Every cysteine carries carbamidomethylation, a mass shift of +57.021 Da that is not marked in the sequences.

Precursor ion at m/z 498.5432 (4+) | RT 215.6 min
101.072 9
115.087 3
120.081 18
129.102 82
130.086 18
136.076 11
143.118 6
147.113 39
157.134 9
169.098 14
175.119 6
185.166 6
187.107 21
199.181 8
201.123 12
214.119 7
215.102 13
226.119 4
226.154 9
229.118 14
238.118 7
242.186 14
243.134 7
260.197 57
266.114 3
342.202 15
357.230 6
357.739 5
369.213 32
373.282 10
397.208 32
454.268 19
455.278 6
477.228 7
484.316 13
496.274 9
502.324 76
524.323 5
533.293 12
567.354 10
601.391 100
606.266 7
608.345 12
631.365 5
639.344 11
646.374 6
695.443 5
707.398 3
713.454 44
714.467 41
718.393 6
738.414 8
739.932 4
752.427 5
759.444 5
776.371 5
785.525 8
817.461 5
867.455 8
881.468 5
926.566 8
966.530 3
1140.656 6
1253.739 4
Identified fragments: y1 +K 147.113 | y2 +L 260.197 | y6 713.454 | y6²⁺ 357.230 | y8 +NV 926.566 | y10 +DV 1140.656 | y11 +I 1253.739 | y13²⁺ +PQ 739.932 | y17³⁺ 631.365 | b2 +VD 215.102 | b7 738.414 | b9 +ID 966.530 | b10²⁺ +V 533.293 | b14²⁺ 752.427 | y1-H2O 129.102 | y1-NH3 130.086 | y2-H2O 242.186 | y6-H2O 695.443 | y8-NH3²⁺ 455.278 | y14-H2O²⁺ 759.444 | b5-NH3 496.274 | a2 187.107 | int. LDL 342.202 | int. PKLD 454.268 | immonium Q 101.072
Matches:
1. VDLKGPQIDVNVPKLDLK (99%)
Theoretical neutral mass: 1990.1463 Da
Share of listed intensity explained: 43%
From protein: Protein AHNAK2 (AHNAK2, Q8IVF2)
Residues: 4394-4411

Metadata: Organism of origin: Homo sapiens. Experimental condition: material: cell line; strain: PEO1. Proteins were subjected to digestion with trypsin. The experiment used HCD for fragmentation.